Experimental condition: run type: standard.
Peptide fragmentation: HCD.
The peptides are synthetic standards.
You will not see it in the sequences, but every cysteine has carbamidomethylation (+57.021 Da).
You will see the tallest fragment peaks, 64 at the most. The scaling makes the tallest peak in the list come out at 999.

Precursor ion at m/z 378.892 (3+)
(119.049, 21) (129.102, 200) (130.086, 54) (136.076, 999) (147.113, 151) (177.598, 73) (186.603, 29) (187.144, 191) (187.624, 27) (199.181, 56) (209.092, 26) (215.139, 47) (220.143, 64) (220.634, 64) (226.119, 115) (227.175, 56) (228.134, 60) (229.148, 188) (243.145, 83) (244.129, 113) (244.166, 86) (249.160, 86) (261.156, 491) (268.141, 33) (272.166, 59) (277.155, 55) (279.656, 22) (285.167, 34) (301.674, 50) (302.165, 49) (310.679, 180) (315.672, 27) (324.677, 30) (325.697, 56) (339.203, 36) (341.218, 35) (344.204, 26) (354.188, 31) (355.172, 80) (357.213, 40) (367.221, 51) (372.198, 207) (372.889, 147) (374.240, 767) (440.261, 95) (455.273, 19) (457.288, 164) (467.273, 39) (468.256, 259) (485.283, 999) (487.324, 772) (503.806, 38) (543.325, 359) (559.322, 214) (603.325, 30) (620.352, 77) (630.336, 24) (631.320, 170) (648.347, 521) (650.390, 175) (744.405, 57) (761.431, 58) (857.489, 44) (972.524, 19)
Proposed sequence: QRSLYLLNK
Posterior probability: 0.99
Modified residues: none | Molecular formula: C51H87N15O14 | Monoisotopic mass: 1133.6557 Da | Order not shown by the fragments: none
What each peak is: 129.10 y1-H2O, 130.09 y1-NH3, 136.08 immonium Y, 147.11 y1, 177.60 b3-H2O 2+, 186.60 b3 2+, 187.62 y3 2+, 199.18 internal LL-CO, 227.18 internal LL, 228.13 internal LN, 243.15 b4 2+, 244.13 y2-NH3, 244.17 y4 2+, 249.16 internal LY-CO, 261.16 y2, 268.14 b2-NH3, 277.16 internal LY, 285.17 b2, 315.67 b5-H2O 2+, 324.68 b5 2+, 325.70 y5 2+, 341.22 internal LLN, 344.20 a3, 354.19 b3-H2O, 355.17 b3-NH3, 357.21 y3-NH3, 372.20 b3, 372.89 parent-H2O 3+, 374.24 y3, 457.29 a4, 467.27 b4-H2O, 468.26 b4-NH3, 485.28 b4, 487.32 y4, 503.81 y8 2+, 620.35 a5, 630.34 b5-H2O, 631.32 b5-NH3, 648.35 b5, 650.39 y5, 744.41 b6-NH3, 761.43 b6, 857.49 b7-NH3